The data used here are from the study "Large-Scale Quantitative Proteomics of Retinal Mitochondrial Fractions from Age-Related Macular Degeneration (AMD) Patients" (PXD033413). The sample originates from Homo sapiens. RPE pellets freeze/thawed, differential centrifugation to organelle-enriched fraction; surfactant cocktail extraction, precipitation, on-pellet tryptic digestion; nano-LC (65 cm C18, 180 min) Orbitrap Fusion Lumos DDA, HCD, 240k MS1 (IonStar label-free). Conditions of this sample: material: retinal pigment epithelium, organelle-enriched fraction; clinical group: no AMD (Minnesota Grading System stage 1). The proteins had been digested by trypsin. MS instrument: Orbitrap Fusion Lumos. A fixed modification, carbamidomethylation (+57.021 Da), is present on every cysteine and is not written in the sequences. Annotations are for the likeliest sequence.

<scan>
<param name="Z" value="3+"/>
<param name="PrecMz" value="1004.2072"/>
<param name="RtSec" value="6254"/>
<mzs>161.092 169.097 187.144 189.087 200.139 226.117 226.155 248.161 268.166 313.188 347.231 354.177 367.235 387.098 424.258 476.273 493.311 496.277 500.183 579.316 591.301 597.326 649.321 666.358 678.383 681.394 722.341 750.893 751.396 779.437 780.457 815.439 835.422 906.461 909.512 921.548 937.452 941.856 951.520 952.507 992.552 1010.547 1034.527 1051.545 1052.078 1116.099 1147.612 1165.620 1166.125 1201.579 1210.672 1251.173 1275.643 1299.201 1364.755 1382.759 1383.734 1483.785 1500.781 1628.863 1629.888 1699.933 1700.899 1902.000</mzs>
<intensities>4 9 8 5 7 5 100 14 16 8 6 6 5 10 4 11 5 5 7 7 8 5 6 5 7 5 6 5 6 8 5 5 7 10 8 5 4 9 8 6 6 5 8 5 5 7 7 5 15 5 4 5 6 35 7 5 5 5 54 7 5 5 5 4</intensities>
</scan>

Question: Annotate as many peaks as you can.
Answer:
226.155 → int. PK
1500.781 → y13
1299.201 → y24^2
268.166 → int. PAV
248.161 → y2
476.273 → y4
906.461 → y8
169.097 → int. PA
1034.527 → y9
951.520 → y17^2
591.301 → y5
313.188 → int. SPK
909.512 → b9
1147.612 → y10
1628.863 → y14
835.422 → y7
1364.755 → b14-H2O
200.139 → int. AK
1116.099 → y20^2
347.231 → y3
354.177 → int. PQQ
992.552 → b10-H2O
722.341 → y6
1275.643 → y11
751.396 → y13^2 13C
367.235 → int. PAVV
750.893 → y13^2
496.277 → int. PAVVE
780.457 → b8
666.358 → int. PQQIQA
493.311 → int. PKPAV
597.326 → b12-NH3^2
1051.545 → y19^2
681.394 → b7
1010.547 → b10
1382.759 → b14
1165.620 → y21^2
226.117 → int. PQ
1699.933 → y15
189.087 → b2
161.092 → a2
1902.000 → y17
1210.672 → b12

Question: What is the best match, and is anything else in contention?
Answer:
- TSPKPAVVETVTTAKPQQIQALMDEVTK	0.99

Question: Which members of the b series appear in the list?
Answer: b2, b7, b8, b9, b10, b12 and b14.

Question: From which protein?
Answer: Methionine--tRNA ligase, cytoplasmic (MARS1, P56192), residues 824 to 851.